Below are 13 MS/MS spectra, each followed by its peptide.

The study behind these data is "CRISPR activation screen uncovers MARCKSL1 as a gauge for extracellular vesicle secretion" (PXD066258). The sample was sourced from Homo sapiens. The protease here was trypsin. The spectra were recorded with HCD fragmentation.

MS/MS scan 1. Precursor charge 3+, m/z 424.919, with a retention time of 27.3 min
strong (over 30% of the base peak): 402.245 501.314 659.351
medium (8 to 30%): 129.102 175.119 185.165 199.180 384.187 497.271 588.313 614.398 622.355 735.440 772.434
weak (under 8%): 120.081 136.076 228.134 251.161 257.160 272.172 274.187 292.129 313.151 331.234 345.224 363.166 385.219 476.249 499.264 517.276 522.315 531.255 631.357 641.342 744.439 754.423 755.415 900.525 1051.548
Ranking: {"KFPGSAALVGAVR": "very high, 99%"}
PTMs: none
Species: Homo sapiens
Marked peaks:
402.25  y4
501.31  y5
659.35  b7
175.12  y1
772.43  b8
384.19  internal PGSAA
614.40  y6
588.31  b6
497.27  internal PGSAAL
345.22  y3
257.16  y2-NH3
631.36  a7
120.08  imm(F)
313.15  internal PGSA
744.44  a8
641.34  b7-H2O
385.22  y4-NH3
228.13  internal VGA
251.16  y5(2+)
274.19  y2
754.42  b8-H2O
517.28  b5
499.26  b5-H2O
755.42  b8-NH3
900.53  y10

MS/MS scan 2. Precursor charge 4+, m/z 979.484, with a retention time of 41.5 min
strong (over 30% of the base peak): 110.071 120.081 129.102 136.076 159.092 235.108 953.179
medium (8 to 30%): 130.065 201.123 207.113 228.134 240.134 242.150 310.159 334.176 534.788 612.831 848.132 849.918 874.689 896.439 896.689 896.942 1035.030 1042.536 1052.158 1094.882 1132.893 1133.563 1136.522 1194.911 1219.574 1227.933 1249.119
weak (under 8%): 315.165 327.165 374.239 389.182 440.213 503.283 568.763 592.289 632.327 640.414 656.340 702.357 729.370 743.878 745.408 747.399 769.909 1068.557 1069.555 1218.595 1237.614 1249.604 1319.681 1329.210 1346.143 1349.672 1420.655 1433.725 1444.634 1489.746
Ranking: {"AYVWDNNKDLAEWLEKQLTEEDGVHSVIEENIK": "high, 90%"}
PTMs: none
Species: Homo sapiens
Marked peaks:
129.10  y1-H2O
136.08  imm(Y)
159.09  imm(W)
235.11  b2
110.07  imm(H)
207.11  a2
334.18  b3
534.79  y9(2+)
612.83  y11(2+)
1219.57  b10
849.92  y15(2+)
632.33  y5
503.28  y4
745.41  y6
1346.14  b22(2+)
374.24  y3

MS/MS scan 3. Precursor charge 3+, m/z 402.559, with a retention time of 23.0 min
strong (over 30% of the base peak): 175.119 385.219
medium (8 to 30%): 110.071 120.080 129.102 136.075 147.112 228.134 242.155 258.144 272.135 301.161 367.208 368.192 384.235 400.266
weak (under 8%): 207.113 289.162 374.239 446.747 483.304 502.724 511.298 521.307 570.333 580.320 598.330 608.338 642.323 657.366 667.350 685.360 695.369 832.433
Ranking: {"GSRPLSSFVQK": "very high, 99%"}
PTMs: none
Species: Homo sapiens
Marked peaks:
120.08  imm(F)
129.10  y1-H2O
147.11  y1
301.16  b3
258.14  y2-NH3
374.24  y3
511.30  b5
521.31  y4
483.30  a5
608.34  y5
667.35  b7-H2O
695.37  y6
685.36  b7
580.32  b6-H2O
598.33  b6
570.33  a6
657.37  a7
832.43  b8

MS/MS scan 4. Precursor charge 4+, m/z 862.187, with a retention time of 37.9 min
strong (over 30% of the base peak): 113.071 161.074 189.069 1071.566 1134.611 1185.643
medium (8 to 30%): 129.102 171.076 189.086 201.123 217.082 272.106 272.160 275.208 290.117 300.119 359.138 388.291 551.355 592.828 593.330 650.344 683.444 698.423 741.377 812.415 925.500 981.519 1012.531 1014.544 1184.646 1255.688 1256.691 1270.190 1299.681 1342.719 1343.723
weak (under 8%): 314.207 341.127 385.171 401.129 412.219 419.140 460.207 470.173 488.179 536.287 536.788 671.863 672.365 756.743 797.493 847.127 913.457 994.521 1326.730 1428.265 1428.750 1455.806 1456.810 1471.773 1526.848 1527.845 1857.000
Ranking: {"GMTSESDSIGLTPGEKSELALSALGGC[Carbamidomethyl]VFYLKK": "high, 90%"}
PTMs: carbamidomethylation on C27
Species: Homo sapiens
Marked peaks:
161.07  a2
1071.57  y9
189.07  b2
1184.65  y10
129.10  y1-H2O
1343.72  y12 M+1
290.12  b3
1014.54  y8
1342.72  y12
275.21  y2
1256.69  y11 M+1
1255.69  y11
359.14  b4-H2O
551.36  y4
698.42  y5
272.16  internal GLT
593.33  y10(2+) M+1
388.29  y3
592.83  y10(2+)
272.11  b3-H2O
536.79  y9(2+) M+1
536.29  y9(2+)
1456.81  y13 M+1
672.37  y12(2+) M+1
412.22  internal PGEK
419.14  internal SESD
488.18  b5-H2O
1527.85  y14 M+1
671.86  y12(2+)
797.49  y6
1455.81  y13
385.17  internal TPGE
1526.85  y14

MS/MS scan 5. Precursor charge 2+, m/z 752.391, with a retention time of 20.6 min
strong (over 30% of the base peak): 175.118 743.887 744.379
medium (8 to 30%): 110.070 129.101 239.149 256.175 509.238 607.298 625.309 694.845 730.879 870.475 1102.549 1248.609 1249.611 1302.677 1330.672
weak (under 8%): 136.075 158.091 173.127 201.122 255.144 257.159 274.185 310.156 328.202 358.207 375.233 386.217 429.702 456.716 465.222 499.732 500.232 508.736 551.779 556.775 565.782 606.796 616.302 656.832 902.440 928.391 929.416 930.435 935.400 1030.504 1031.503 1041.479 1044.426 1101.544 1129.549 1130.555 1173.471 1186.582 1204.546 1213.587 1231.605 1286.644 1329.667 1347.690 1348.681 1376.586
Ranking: {"VRFAC[Carbamidomethyl]HSASLTVR": "very high, 99%"}
PTMs: carbamidomethylation on C5
Species: Homo sapiens
Marked peaks:
175.12  y1
239.15  b2-NH3
110.07  imm(H)
870.48  y8
1248.61  y11
509.24  b9(2+) M+1
256.18  b2
606.80  b11-H2O(2+)
173.13  internal SL-CO
500.23  b9-H2O(2+) M+1
616.30  b5-H2O
508.74  b9(2+)
1101.54  y10
1031.50  y9 M+1
158.09  y1-NH3
499.73  b9-H2O(2+)
201.12  internal SL
1030.50  y9
386.22  b3-NH3
257.16  y2-NH3
1329.67  b12
274.19  y2
358.21  y3-NH3
429.70  b7(2+)
1129.55  b10
465.22  b8(2+)
375.23  y3

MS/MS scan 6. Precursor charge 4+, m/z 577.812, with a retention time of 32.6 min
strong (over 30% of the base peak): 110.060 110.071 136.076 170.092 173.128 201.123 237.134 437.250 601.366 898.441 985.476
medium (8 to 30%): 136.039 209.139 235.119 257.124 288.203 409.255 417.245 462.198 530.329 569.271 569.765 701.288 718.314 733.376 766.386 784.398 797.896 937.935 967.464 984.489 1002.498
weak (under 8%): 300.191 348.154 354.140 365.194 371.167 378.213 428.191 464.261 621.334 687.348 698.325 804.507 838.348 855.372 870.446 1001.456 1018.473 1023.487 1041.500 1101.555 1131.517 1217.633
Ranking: {"GIGHVIKVPDNYGDEIAIELR": "high, 90%"}
PTMs: none
Species: Homo sapiens
Marked peaks:
110.07  imm(H)
601.37  y5
136.08  imm(Y)
530.33  y4
417.25  y3
288.20  y2
797.90  b15(2+)
733.38  b14(2+)
1002.50  b19-NH3(2+)
464.26  b5
804.51  b8
365.19  b4

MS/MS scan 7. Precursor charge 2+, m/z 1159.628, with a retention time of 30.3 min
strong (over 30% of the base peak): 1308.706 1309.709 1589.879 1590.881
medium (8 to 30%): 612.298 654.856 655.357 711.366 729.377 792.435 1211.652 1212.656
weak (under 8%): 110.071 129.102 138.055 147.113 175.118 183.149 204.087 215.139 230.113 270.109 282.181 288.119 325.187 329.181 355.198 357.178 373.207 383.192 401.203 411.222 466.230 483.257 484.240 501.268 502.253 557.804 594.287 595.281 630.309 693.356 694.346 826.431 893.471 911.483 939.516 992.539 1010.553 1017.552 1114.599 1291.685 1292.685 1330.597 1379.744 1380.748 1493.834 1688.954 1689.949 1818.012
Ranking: {"EGTLTQVPLAPPPPGAPPSPAPAR": "very high, 99%"}
PTMs: none
Species: Homo sapiens
Marked peaks:
1309.71  y14 M+1
1308.71  y14
1589.88  y17
711.37  b7-H2O
655.36  y14(2+) M+1
729.38  b7
792.44  y8
612.30  b6-H2O
1212.66  y13 M+1
654.86  y14(2+)
1211.65  y13
1380.75  b14-H2O
484.24  b5-H2O
1010.55  b10
630.31  b6
1379.74  y15
230.11  internal TQ
1114.60  y12
557.80  y12(2+)
383.19  b4-H2O
329.18  internal TQV
992.54  b10-H2O
288.12  b3
175.12  y1
282.18  internal PLA
1292.69  y14-NH3 M+1
1688.95  y18
270.11  b3-H2O
373.21  a4
1017.55  y11
502.25  b5
401.20  b4
325.19  internal QVP
215.14  internal TL
1291.69  y14-NH3
939.52  b9
826.43  b8

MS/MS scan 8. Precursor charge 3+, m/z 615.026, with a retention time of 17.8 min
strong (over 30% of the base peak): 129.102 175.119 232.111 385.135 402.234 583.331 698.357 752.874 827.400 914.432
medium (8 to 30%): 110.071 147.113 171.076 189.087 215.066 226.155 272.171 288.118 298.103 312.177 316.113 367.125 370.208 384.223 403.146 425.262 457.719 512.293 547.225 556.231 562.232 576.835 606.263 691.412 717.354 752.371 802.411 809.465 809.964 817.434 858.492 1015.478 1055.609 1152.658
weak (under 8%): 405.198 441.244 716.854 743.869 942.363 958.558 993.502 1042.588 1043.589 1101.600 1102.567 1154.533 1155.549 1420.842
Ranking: {"KPPTGPLPPSKEPLKEK": "high, 90%"}
PTMs: none
Species: Homo sapiens
Marked peaks:
129.10  y1-H2O
691.41  b7
576.84  y10(2+)
226.16  b2
809.96  y15(2+) M+1
1055.61  y9
147.11  y1
809.47  y15(2+)
1152.66  y10
958.56  y8

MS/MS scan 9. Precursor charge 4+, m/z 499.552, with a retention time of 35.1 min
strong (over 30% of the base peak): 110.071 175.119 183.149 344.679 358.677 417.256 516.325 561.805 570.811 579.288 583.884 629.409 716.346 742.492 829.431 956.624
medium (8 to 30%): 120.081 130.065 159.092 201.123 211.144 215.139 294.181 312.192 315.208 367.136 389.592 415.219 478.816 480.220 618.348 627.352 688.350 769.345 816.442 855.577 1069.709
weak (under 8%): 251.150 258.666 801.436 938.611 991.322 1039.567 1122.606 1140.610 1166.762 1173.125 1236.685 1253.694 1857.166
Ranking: {"DNHLVHLPLTLILVNKR": "very high, 99%"}
PTMs: none
Species: Homo sapiens
Marked peaks:
629.41  y5
561.81  b10-H2O(2+)
516.33  y4
110.07  imm(H)
417.26  y3
358.68  b6(2+)
742.49  y6
583.88  y10(2+)
183.15  internal LP-CO
716.35  b6
579.29  b5
829.43  b7
175.12  y1
956.62  y8
570.81  b10(2+)
294.18  internal PLT-H2O
211.14  internal LP
480.22  b4
855.58  y7
618.35  b11-H2O(2+)
389.59  y10(3+)
312.19  internal PLT
478.82  y8(2+)
415.22  b7(2+)
367.14  b3
315.21  y5(2+)
627.35  b11(2+)
688.35  a6
1069.71  y9
215.14  internal LT
1122.61  b10-H2O
258.67  y4(2+)
251.15  internal HL
1140.61  b10
801.44  a7
1039.57  b9
1166.76  y10
1253.69  b11
938.61  y8-H2O

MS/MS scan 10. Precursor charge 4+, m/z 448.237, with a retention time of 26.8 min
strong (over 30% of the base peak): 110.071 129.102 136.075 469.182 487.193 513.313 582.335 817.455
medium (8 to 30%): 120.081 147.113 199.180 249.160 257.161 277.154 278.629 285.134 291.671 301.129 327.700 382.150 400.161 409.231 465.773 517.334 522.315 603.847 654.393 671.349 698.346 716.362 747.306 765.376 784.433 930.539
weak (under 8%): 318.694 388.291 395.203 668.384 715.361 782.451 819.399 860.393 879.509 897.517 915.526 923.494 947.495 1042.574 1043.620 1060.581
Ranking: {"HFDSPYLLYHEKIK": "very high, 99%"}
PTMs: none
Species: Homo sapiens
Marked peaks:
487.19  b4
513.31  y8-H2O(2+)
136.08  imm(Y)
110.07  imm(H)
129.10  y1-H2O
469.18  b4-H2O
817.46  y6
147.11  y1
522.32  y8(2+)
249.16  internal YL-CO
654.39  y5
465.77  y7(2+)
409.23  y6(2+)
120.08  imm(F)
400.16  b3
382.15  b3-H2O
285.13  b2
327.70  y5(2+)
517.33  y4
930.54  y7
277.15  internal YL
747.31  b6
301.13  internal YH
603.85  y9(2+)
395.20  internal HEK
388.29  y3
318.69  y5-H2O(2+)
1043.62  y8
860.39  b7

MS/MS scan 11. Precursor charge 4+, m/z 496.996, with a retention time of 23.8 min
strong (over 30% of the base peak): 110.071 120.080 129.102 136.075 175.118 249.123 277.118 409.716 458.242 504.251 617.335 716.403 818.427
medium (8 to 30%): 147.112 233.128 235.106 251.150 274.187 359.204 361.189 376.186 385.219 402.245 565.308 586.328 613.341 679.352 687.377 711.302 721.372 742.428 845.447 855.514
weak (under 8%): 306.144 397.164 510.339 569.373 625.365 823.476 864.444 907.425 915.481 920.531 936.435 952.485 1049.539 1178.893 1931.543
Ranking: {"MQHWQPVYPPPSHPQR": "high, 90%"}
PTMs: none
Species: Homo sapiens
Marked peaks:
136.08  imm(Y)
409.72  y7(2+)
110.07  imm(H)
818.43  y7
175.12  y1
458.24  y8(2+)
721.37  y6
711.30  b5
361.19  y6(2+)
397.16  b3
915.48  y8
907.43  b7

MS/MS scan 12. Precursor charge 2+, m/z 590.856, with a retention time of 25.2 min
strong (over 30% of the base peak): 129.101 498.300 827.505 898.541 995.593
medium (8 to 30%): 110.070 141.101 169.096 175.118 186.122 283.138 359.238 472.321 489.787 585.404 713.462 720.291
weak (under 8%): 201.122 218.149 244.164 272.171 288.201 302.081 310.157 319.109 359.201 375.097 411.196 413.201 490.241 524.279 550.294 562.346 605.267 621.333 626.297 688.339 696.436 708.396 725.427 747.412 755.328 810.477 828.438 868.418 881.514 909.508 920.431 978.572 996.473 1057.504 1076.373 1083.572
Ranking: {"GKPANQLLALR": "very high, 99%"}
PTMs: none
Species: Homo sapiens
Marked peaks:
995.59  y9
498.30  y9(2+)
827.51  y7
898.54  y8
175.12  y1
169.10  b2-NH3
186.12  b2
585.40  y5
472.32  y4
713.46  y6
359.24  y3
489.79  y9-NH3(2+)
283.14  internal PAN
411.20  internal PANQ
810.48  y7-NH3
881.51  y8-NH3
288.20  y2
524.28  internal PANQL
978.57  y9-NH3
696.44  y6-NH3
562.35  y10(2+)

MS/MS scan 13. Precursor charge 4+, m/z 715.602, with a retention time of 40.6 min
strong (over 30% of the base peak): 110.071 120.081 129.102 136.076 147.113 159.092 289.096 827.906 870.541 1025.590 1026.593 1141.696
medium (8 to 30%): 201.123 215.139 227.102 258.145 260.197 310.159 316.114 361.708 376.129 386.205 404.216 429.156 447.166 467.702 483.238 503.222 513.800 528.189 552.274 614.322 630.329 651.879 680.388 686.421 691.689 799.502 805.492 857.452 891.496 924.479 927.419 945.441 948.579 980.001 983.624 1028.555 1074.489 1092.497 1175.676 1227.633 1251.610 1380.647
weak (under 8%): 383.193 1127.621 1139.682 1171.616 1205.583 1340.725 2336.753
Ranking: {"EADLSWKDFLPEGEDVHNFLLEQK": "high, 90%"}
PTMs: none
Species: Homo sapiens
Marked peaks:
120.08  imm(F)
129.10  y1-H2O
110.07  imm(H)
827.91  y14(2+)
147.11  y1
159.09  imm(W)
927.42  b8-H2O
1074.49  b9-H2O
552.27  y14(3+)
1092.50  b9
891.50  y7
258.15  y2-NH3
1028.56  y8
386.21  y3-H2O
404.22  y3
316.11  b3
1127.62  y9
1205.58  b10